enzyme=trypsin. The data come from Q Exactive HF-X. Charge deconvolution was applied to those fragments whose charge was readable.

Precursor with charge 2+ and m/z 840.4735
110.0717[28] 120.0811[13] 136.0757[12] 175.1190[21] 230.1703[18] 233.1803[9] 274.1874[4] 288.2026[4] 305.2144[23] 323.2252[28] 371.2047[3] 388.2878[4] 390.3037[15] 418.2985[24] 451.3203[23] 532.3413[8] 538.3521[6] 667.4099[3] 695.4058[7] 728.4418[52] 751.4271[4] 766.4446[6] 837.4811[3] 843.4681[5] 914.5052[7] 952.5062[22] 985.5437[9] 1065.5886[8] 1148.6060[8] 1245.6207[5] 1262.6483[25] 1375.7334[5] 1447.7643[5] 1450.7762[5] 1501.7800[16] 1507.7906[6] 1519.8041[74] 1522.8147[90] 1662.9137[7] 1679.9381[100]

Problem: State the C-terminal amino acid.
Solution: R, arginine.

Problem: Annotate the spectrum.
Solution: 175.12 = y1+ +R; 274.19 = y2+ +V; 728.44 = y6+; 843.47 = y7+ +D; 914.51 = y8+ +A; 985.54 = y9+ +A; 1148.61 = y10+ +Y; 1262.65 = y11+ +N; 418.30 = b1+ +[TMTpro]-I; 532.34 = b2+ +N; 695.41 = b3+ +Y; 766.44 = b4+ +A; 837.48 = b5+ +A; 952.51 = b6+ +D; 1065.59 = b7+ +L; 371.20 = y3-NH3+; 1245.62 = y11-NH3+; 390.30 = a1+; 667.41 = a3+; 1679.94 = p+; 136.08 = immonium Y; 305.21 = whole tag

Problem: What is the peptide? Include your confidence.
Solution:
1. [TMTpro]-INYAADLLNNVR - high, 99%

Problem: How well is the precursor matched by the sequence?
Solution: Calc. m/z 840.4736, error -0.2 ppm.